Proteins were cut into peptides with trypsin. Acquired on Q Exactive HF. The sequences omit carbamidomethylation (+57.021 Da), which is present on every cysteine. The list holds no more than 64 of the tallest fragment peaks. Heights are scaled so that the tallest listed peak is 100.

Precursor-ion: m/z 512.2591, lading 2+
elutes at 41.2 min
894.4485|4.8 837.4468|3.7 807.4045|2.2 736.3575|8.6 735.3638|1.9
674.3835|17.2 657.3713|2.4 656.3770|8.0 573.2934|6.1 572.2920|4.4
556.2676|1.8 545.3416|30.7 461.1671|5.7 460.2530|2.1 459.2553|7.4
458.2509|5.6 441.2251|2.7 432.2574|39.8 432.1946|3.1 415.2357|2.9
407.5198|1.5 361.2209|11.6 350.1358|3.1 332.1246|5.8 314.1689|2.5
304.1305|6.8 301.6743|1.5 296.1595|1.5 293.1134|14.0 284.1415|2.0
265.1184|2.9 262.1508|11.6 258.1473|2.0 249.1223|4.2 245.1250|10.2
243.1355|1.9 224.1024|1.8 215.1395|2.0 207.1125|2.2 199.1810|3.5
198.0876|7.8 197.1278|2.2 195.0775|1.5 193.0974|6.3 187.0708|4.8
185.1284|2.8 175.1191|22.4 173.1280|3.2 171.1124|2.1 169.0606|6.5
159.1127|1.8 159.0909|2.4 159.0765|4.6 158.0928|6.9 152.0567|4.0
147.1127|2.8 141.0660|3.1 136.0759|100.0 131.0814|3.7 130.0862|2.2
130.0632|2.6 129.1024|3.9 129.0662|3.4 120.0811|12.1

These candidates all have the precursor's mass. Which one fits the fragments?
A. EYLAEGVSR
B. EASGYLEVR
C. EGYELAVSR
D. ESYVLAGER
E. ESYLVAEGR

C
The number of matched b and y ions is 4 for A, 1 for B, 9 for C, 1 for D and 1 for E.

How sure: firm
Peak labels: {"136.0759": "imm Y", "158.0928": "y1-17", "159.0765": "a2", "169.0606": "b2-18", "171.1124": "internal AV", "175.1191": "y1", "185.1284": "internal LA", "187.0708": "b2", "215.1395": "internal EL-28", "243.1355": "internal EL", "245.1250": "y2-17", "258.1473": "internal AVS", "262.1508": "y2", "265.1184": "internal YE-28", "293.1134": "internal YE", "296.1595": "internal ELA-18", "314.1689": "internal ELA", "332.1246": "b3-18", "350.1358": "b3", "361.2209": "y3", "432.2574": "y4", "461.1671": "b4-18", "545.3416": "y5", "656.3770": "y6-18", "674.3835": "y6", "837.4468": "y7"}